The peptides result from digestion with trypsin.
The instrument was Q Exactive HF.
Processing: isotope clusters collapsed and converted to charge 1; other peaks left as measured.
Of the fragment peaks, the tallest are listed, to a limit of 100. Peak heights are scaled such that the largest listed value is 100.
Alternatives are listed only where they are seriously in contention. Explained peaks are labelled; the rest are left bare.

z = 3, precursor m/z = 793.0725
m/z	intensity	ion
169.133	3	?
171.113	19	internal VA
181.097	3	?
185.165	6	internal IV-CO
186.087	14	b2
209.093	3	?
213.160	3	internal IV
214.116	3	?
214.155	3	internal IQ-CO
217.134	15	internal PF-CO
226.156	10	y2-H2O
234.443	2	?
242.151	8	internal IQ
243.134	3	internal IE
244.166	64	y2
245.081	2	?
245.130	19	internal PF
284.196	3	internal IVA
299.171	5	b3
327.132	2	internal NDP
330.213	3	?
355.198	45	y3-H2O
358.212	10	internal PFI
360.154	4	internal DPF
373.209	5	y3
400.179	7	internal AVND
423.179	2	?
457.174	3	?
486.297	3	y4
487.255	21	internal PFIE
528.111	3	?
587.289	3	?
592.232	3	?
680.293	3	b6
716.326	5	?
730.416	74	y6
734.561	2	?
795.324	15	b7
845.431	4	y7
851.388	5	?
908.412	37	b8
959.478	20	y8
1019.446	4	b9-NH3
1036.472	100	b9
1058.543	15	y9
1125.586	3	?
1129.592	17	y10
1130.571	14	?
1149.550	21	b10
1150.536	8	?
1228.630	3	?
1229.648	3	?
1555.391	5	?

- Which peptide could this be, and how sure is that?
  #1 NAIEHDDIQIVAVNDPFIEPK (99%)